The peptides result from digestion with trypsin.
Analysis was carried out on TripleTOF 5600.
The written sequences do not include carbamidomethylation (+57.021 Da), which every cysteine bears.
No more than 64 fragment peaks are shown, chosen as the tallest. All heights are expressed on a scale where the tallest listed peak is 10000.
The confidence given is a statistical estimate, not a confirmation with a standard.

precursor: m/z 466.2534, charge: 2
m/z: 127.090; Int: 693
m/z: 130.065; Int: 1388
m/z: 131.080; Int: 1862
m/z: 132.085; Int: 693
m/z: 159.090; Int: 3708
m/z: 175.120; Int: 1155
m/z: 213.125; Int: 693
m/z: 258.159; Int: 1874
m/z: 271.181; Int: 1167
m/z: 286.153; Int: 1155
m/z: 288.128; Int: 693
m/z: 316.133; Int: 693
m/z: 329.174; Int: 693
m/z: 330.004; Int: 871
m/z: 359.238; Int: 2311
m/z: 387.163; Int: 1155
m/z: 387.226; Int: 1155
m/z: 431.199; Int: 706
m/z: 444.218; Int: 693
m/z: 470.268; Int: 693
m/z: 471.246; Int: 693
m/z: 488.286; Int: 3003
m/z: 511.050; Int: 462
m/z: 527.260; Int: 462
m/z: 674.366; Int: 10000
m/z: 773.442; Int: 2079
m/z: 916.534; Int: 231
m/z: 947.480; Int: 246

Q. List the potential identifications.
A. SAVWEALR (confidence 99%)

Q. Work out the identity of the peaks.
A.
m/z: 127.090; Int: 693 none
m/z: 130.065; Int: 1388 none
m/z: 131.080; Int: 1862 a2
m/z: 132.085; Int: 693 none
m/z: 159.090; Int: 3708 imm. W
m/z: 175.120; Int: 1155 y1
m/z: 213.125; Int: 693 none
m/z: 258.159; Int: 1874 none
m/z: 271.181; Int: 1167 y2-NH3
m/z: 286.153; Int: 1155 none
m/z: 288.128; Int: 693 none
m/z: 316.133; Int: 693 internal-WE
m/z: 329.174; Int: 693 y5-NH3++
m/z: 330.004; Int: 871 none
m/z: 359.238; Int: 2311 y3
m/z: 387.163; Int: 1155 none
m/z: 387.226; Int: 1155 y6++
m/z: 431.199; Int: 706 none
m/z: 444.218; Int: 693 b4
m/z: 470.268; Int: 693 y4-H2O
m/z: 471.246; Int: 693 none
m/z: 488.286; Int: 3003 y4
m/z: 511.050; Int: 462 none
m/z: 527.260; Int: 462 none
m/z: 674.366; Int: 10000 y5
m/z: 773.442; Int: 2079 y6
m/z: 916.534; Int: 231 none
m/z: 947.480; Int: 246 none

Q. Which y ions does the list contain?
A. y1, y3, y4, y5 and y6.

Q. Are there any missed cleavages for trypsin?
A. No site was missed.